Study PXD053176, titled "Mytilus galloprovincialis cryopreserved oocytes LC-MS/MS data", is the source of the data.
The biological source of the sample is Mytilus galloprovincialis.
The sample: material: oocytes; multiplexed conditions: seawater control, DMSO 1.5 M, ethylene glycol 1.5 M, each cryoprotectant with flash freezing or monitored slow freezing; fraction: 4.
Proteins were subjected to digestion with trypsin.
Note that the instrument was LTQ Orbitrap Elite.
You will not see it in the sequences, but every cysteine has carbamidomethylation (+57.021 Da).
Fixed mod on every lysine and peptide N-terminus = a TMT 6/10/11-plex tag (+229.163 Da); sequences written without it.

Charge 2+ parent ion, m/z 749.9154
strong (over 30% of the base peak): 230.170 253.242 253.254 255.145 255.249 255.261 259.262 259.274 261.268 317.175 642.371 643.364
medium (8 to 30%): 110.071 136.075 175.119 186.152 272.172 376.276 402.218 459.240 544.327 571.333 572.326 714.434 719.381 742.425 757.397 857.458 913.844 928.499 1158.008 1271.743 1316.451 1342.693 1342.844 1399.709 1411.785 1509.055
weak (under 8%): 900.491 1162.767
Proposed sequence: GDGIAVN[Deamidated]ALWPR [almost certain]
Modified residues: deamidation on N7; Molecular formula: C65[13C]4H108N17[15N]O19; Calculated monoisotopic mass: 1497.8143 Da; Intensity explained: 40%; Backbone bonds with an ion: 9 of 11; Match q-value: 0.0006; Residues the ladder does not order: G1-D2, L9-W10
Labelled peaks:
175.119: y1
272.172: y2
571.333: y4
642.371: y5
757.397: y6
402.218: b2
459.240: b3
572.326: b4
643.364: b5
742.425: b6
857.458: b7
928.499: b8
255.145: y2-17
544.327: a4
714.434: a6
230.170: intact tag